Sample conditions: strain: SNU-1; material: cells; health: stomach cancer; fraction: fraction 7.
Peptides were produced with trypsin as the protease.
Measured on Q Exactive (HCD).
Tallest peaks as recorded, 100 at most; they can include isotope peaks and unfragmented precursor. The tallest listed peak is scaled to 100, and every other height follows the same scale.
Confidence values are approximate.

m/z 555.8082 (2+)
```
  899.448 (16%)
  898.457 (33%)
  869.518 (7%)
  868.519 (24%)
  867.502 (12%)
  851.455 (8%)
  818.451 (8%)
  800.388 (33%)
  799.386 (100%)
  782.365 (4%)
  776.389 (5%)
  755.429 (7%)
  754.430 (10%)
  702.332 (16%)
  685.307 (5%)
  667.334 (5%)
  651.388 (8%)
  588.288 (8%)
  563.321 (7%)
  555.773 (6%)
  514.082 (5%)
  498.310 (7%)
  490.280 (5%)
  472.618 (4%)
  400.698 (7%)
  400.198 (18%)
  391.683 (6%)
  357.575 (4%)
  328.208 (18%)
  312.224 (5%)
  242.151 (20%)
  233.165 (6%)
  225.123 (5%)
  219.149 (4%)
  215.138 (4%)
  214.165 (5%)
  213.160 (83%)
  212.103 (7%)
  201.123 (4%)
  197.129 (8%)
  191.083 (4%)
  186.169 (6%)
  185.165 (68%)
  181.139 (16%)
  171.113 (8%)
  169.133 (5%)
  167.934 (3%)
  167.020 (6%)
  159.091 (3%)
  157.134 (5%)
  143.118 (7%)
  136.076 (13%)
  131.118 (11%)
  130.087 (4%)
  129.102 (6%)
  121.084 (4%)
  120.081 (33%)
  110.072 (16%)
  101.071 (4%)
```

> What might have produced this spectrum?
VIVPNMEFR[+6.0201] (99%)

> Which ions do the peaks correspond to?
mz,ion
120.081,imm. F
121.084,imm. F isotope
169.133,int(VP-CO)
181.139,y1
185.165,a2
186.169,a2 isotope
197.129,int(VP)
212.103,int(PN)
213.160,b2
214.165,b2 isotope
312.224,b3
328.208,y2
391.683,y6-NH3^2
400.198,y6^2
400.698,y6^2 isotope
588.288,y4
685.307,y5-NH3
702.332,y5
782.365,y6-NH3
799.386,y6
800.388,y6 isotope
898.457,y7